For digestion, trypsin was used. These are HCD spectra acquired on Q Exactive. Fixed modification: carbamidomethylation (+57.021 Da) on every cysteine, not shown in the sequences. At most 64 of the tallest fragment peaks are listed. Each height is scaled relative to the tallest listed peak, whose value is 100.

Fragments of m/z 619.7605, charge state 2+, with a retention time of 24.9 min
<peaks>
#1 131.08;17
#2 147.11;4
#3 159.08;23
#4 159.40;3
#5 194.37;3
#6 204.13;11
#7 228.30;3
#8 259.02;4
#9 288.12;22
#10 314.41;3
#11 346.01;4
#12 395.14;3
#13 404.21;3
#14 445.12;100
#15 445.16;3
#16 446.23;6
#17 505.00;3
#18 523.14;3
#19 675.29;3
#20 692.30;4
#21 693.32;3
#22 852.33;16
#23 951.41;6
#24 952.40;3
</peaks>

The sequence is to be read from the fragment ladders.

The 2+ precursor ion, m/z 619.7605, has neutral mass 1237.506 Da.

In the y series, reading runs from the C-terminus and begins at water plus a proton (19.018):
y1 147.11: +128.09 = K
y2 204.13: +57.02 = G
y4 404.21: +200.08 = perhaps A + E (order unknown)
y6 692.30: +288.09 = perhaps C(+57.02) + Q (order unknown)
y7 852.33: +160.03 = C(+57.02)
y8 951.41: +99.08 = V
Delta mass, final y ion to intact peptide (MH+): 287.10 = residues left unassigned

Reading from the N-terminal end, the b series starts at a proton (1.007):
b2 159.08: +158.07 = perhaps A + S, or G + T (order unknown)
b3 288.12: +129.04 = E
b(n) 675.29: +387.17 = residues left unassigned

From b 675.29, y 692.30 and the neutral mass: 128.07 = Q
From b 675.29, y 404.21 and the neutral mass: 160.02 = C(+57.02)

That gives <158.07>EVCQC<200.08>GK; these steps do not settle the rest.

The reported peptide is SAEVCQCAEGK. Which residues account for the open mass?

158.07 = SA (calculated 158.069)
200.08 = AE (calculated 200.080)
The peptide's calculated mass is 1237.507 Da.

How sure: 0.99
Assigned peaks: y1 (147.11), y2 (204.13), y4 (404.21), y6 (692.30), y7 (852.33), y8 (951.41), b2 (159.08), b3 (288.12), b6 (675.29), a2 (131.08)